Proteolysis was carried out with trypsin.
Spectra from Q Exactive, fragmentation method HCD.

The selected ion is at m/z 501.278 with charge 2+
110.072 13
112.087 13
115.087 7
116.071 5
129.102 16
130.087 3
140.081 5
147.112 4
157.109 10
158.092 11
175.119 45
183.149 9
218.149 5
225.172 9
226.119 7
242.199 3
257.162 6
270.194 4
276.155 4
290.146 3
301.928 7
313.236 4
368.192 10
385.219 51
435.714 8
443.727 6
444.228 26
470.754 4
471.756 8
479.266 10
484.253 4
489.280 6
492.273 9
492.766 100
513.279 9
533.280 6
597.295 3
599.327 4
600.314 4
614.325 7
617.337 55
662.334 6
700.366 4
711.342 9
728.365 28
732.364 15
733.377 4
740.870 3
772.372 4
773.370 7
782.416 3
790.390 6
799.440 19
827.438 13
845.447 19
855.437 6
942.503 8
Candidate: RIDQTNVR
Est. probability: 0.99
Monoisotopic mass: 1000.5414 Da
Explained intensity: 67%
Backbone bonds with an ion: 7 of 7
Observed mass: 1000.541 Da
Order not shown by the fragments: none
Identified fragments:
110.072 13 none
112.087 13 immonium R-NH3
115.087 7 none
116.071 5 none
129.102 16 none
130.087 3 none
140.081 5 none
147.112 4 none
157.109 10 y(1)-H2O
158.092 11 y(1)-NH3
175.119 45 y(1)
183.149 9 none
218.149 5 none
225.172 9 none
226.119 7 none
242.199 3 a(2)
257.162 6 y(2)-NH3
270.194 4 b(2)
276.155 4 none
290.146 3 none
301.928 7 none
313.236 4 none
368.192 10 b(3)-NH3
385.219 51 b(3)
435.714 8 none
443.727 6 none
444.228 26 none
470.754 4 none
471.756 8 none
479.266 10 none
484.253 4 none
489.280 6 y(4)
492.273 9 precursor-H2O(2+)
492.766 100 precursor-NH3(2+)
513.279 9 b(4)
533.280 6 none
597.295 3 b(5)-NH3
599.327 4 y(5)-H2O
600.314 4 y(5)-NH3
614.325 7 b(5)
617.337 55 y(5)
662.334 6 none
700.366 4 none
711.342 9 b(6)-NH3
728.365 28 b(6)
732.364 15 y(6)
733.377 4 none
740.870 3 none
772.372 4 none
773.370 7 none
782.416 3 none
790.390 6 none
799.440 19 a(7)
827.438 13 b(7)
845.447 19 y(7)
855.437 6 none
942.503 8 none